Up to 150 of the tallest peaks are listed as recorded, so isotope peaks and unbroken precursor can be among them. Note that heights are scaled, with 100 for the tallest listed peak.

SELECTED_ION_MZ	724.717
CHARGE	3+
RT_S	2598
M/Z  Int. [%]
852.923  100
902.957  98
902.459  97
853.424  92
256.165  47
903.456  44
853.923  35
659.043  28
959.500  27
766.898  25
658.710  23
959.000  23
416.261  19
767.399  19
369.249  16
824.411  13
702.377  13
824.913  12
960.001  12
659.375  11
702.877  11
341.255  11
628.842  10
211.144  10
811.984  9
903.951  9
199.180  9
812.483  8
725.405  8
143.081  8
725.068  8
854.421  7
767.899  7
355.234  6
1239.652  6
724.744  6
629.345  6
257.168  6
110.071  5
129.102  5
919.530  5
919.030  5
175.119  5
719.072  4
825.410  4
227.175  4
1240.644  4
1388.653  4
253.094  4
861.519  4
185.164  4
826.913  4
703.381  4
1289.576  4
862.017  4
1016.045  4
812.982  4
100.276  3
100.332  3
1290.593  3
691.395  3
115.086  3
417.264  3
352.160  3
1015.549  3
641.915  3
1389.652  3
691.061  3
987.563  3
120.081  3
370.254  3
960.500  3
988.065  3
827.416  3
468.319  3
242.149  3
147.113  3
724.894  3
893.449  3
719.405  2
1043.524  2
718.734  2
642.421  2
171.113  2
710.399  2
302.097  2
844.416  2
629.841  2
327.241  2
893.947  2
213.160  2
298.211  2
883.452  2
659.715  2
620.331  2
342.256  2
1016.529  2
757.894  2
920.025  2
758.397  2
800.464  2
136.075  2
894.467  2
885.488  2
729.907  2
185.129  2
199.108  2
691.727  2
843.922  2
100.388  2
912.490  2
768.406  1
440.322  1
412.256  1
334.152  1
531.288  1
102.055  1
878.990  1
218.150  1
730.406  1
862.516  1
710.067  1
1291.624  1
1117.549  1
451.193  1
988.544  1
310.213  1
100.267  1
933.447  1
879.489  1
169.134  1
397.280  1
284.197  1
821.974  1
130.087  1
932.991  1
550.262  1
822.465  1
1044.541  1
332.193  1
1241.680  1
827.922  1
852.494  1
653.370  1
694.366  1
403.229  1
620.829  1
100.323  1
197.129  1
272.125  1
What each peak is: 175.119: y1 +R; 416.261: y4 +LGA; 531.288: y5 +D; 628.842: y11 2+; 702.377: y12 2+ +F; 766.898: y13 2+ +E; 824.411: y14 2+ +D; 852.923: y15 2+ +G; 902.459: y16 2+ +V; 959.000: y17 2+ +I; 1015.549: y18 2+ +L; 143.081: b2 +AA; 256.165: b3 +L; 369.249: b4 +I; 468.319: b5 +V; 912.490: y8-NH3; 1043.524: y9-NH3; 1239.652: y11-NH3; 620.331: y11-NH3 2+; 757.894: y13-H2O 2+; 843.922: y15-H2O 2+; 844.416: y15-NH3 2+; 893.449: y16-H2O 2+; 115.086: a2; 341.255: a4; 440.322: a5; 169.134: PV-CO internal; 171.113: LG internal; 185.129: AL internal; 185.164: IV-CO internal; 197.129: PV internal; 199.180: LI-CO internal; 213.160: IV internal; 227.175: LI internal; 242.149: LGA internal; 272.125: VGD internal; 298.211: ALI internal; 302.097: GDE internal; 397.280: ALIV internal; 102.055: imm E; 120.081: imm F; 257.168: b3 iso1; 342.256: a4 iso1; 370.254: b4 iso1; 417.264: y4 iso1; 620.829: y11-NH3 2+ iso1; 629.345: y11 2+ iso1; 629.841: y11 2+ iso2; 702.877: y12 2+ iso1; 703.381: y12 2+ iso2; 758.397: y13-H2O 2+ iso1; 767.399: y13 2+ iso1; 767.899: y13 2+ iso2; 768.406: y13 2+ iso3; 824.913: y14 2+ iso1; 825.410: y14 2+ iso2; 853.424: y15 2+ iso1; 853.923: y15 2+ iso2; 854.421: y15 2+ iso3; 893.947: y16-H2O 2+ iso1; 902.957: y16 2+ iso1; 903.456: y16 2+ iso2; 903.951: y16 2+ iso3; 959.500: y17 2+ iso1; 960.001: y17 2+ iso2; 960.500: y17 2+ iso3; 1016.045: y18 2+ iso1
Candidate: AALIVGDEFPVMELRDLGAR, 0.90
Elemental formula: C96H158N26O29S
Share of listed intensity explained: 75%
Backbone bonds with an ion: 11 of 19
Taxon: Akkermansia muciniphila
Precursor neutral mass: 2171.129 Da
Probably co-isolated: TPHDVPQDILSRLAILANAK (3+), giving 147.113: y1; 199.108: b2; 218.150: y2; 332.193: y3; 403.229: y4; 451.193: b4; 550.262: b5

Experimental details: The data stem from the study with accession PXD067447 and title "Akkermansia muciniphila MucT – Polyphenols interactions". The specimen is from Akkermansia muciniphila ATCC BAA-835. Sample details: strain: MucT (ATCC BAA-835); material: cells; medium: basal medium; treatment: vehicle control; time: 21 h. Digestion was done with trypsin. How were the spectra acquired? On Orbitrap Exploris 480, using HCD.